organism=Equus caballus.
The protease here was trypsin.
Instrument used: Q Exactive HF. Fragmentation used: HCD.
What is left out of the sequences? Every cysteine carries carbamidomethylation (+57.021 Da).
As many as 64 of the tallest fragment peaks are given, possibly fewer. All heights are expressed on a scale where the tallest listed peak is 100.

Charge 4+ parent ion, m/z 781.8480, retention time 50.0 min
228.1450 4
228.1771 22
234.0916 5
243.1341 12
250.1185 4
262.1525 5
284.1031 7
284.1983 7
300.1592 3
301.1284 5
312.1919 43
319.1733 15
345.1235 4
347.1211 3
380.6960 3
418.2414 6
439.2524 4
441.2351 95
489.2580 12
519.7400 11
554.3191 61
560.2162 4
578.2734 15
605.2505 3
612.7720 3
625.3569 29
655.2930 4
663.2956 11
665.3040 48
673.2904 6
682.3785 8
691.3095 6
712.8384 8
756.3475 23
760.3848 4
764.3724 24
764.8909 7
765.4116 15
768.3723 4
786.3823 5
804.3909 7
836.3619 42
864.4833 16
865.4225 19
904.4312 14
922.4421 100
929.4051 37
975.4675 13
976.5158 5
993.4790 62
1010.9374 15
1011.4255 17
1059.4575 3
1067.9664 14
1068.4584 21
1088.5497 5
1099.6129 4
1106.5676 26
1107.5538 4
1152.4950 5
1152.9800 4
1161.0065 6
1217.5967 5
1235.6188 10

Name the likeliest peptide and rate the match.
CTTAGSLLWNYWCSVTADYDRDGAWR (0.99)

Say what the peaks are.
489.2580 -> y4+; 760.3848 -> y6+; 380.6960 -> y6++; 519.7400 -> y8++; 612.7720 -> y10++; 663.2956 -> y11++; 712.8384 -> y12++; 756.3475 -> y13++; 836.3619 -> y14++; 929.4051 -> y15++; 1010.9374 -> y16++; 1067.9664 -> y17++; 1161.0065 -> y18++; 691.3095 -> b7+; 804.3909 -> b8+; 1059.4575 -> y17-NH3++; 1152.4950 -> y18-NH3++; 345.1235 -> b3-H2O+; 560.2162 -> b6-H2O+; 673.2904 -> b7-H2O+; 786.3823 -> b8-H2O+; 234.0916 -> a2+

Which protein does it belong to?
Fibronectin type-II domain-containing protein (A0A3Q2I063), residues 115 to 140; number of other genes with the same peptide: 3.

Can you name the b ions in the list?
b7 and b8.

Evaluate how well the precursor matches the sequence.
The calculated m/z comes out at 781.8474, for an error of +0.8 ppm.